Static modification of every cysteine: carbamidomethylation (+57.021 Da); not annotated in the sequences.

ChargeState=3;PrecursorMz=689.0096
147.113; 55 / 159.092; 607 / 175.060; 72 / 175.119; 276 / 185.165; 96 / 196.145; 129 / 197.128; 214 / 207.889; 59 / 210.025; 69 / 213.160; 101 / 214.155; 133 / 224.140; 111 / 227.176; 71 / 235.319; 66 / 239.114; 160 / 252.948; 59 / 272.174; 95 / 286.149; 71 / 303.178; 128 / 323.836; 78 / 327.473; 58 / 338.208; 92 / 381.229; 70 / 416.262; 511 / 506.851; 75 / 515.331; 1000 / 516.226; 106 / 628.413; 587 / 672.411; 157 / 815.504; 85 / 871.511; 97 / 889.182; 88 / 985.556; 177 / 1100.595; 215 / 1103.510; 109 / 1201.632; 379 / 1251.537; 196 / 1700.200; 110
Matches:
* (-17.03)-QVLCDTHKDGGGWIVIQR: 90%
Formula: C90H141N27O27S | Theoretical neutral mass: 2064.0211 Da | Precursor error: -6.8 ppm | Bond coverage: 9 of 17 | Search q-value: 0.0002 | Taxon: Elysia crispata | Measured neutral mass: 2064.007 Da
Fragment annotation: 159.092 immonium W, 175.119 y1, 185.165 int(VL-CO), 213.160 int(VL), 239.114 int(TH), 286.149 y2-NH3, 303.178 y2, 416.262 y3, 515.331 y4, 628.413 y5, 871.511 y7, 985.556 y9, 1100.595 y10, 1251.537 b12

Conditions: Species of origin: Elysia crispata. Conditions of this sample: material: mucus; time: adult. The digestion used trypsin. Instrument: Q Exactive (fragmentation by HCD).